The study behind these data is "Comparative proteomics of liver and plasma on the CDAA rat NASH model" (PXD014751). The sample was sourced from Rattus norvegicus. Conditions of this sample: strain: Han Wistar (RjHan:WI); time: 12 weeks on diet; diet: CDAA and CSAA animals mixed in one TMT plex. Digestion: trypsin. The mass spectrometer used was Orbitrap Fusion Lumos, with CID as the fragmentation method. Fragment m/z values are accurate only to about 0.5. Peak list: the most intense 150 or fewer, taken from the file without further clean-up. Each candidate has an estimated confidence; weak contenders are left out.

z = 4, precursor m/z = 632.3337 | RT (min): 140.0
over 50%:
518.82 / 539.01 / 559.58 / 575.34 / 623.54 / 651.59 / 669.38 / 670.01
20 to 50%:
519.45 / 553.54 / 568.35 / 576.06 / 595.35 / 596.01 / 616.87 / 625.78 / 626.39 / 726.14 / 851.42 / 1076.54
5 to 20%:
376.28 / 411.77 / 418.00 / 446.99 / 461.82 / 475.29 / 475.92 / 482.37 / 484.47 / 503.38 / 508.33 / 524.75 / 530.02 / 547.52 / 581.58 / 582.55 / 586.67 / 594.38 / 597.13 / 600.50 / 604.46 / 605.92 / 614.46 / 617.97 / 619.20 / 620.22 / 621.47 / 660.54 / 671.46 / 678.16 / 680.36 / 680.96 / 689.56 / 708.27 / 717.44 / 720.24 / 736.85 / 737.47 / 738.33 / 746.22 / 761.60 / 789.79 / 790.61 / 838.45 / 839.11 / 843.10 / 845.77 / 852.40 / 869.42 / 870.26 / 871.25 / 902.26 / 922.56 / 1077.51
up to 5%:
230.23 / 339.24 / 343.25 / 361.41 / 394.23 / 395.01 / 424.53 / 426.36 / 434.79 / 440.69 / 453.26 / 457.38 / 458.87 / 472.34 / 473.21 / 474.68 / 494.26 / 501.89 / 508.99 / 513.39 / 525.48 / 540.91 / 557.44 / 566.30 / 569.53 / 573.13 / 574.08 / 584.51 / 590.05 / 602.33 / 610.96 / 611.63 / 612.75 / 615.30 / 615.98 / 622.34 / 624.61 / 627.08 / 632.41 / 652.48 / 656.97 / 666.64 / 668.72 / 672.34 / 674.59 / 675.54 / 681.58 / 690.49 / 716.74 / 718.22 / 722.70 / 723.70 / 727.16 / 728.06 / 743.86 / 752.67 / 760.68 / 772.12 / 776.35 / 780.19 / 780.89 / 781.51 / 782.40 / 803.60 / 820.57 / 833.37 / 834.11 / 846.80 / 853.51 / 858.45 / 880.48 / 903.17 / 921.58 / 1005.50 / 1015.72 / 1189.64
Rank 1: AADHVEDLPGALSTLSDLHAHK[TMT6plex]
Certainty: 99%
Theoretical neutral mass: 2525.3077 Da | Mass error: -0.8 ppm | Backbone bonds with an ion: 12 of 21
Ions assigned: y1 (376.28) | y2 (513.39) | y5++ (418.00) | y7++ (518.82) | y8++ (575.34) | y9++ (625.78) | y10++ (669.38) | y11++ (726.14) | y11+++ (484.47) | y12++ (761.60) | y12+++ (508.33) | y14+++ (559.58) | b5 (494.26) | b6 (623.54) | b8 (851.42) | b10 (1005.50) | b10++ (503.38) | b11 (1076.54) | b11++ (539.01) | b12 (1189.64) | b12++ (595.35) | b14-H2O++ (680.36) | b6 M+1 (624.61) | b8 M+1 (852.40) | b11 M+1 (1077.51)